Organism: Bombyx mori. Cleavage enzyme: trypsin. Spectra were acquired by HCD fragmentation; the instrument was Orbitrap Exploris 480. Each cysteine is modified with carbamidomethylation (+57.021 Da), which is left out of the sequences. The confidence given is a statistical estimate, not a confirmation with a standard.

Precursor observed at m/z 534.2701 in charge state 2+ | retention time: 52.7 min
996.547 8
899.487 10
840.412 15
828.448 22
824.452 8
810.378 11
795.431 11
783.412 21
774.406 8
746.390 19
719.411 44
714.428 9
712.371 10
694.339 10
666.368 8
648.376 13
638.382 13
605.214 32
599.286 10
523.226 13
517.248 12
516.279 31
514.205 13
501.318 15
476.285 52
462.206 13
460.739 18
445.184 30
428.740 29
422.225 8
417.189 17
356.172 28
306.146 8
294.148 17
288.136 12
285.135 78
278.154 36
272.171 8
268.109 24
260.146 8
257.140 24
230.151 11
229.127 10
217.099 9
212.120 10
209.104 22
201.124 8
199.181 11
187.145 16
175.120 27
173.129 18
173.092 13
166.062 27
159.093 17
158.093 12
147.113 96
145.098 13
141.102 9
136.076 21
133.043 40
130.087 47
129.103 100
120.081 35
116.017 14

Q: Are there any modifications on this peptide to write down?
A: Yes, report oxidation on M8.

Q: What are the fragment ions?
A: 147.113 -> y1, 294.148 -> y2, 599.286 -> y5, 712.371 -> y6, 783.412 -> y7, 460.739 -> y8++, 285.135 -> b2, 356.172 -> b3, 129.103 -> y1-H2O, 130.087 -> y1-NH3, 230.151 -> y2-CH4SO, 648.376 -> y6-CH4SO, 719.411 -> y7-CH4SO, 428.740 -> y8-CH4SO++, 257.140 -> a2, 288.136 -> internal SFA-H2O, 306.146 -> internal SFA, 120.081 -> immonium F

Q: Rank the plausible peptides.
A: FHAISFAM[Oxidation]K
Match confidence: 99%

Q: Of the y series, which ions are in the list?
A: y1, y2, y5, y6, y7 and y8.

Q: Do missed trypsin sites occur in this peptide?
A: The peptide contains none.

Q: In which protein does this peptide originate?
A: CHK kinase-like domain-containing protein (101744771, A0A8R2DNN7), residues 181 to 189.

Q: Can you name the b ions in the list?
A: b2 and b3.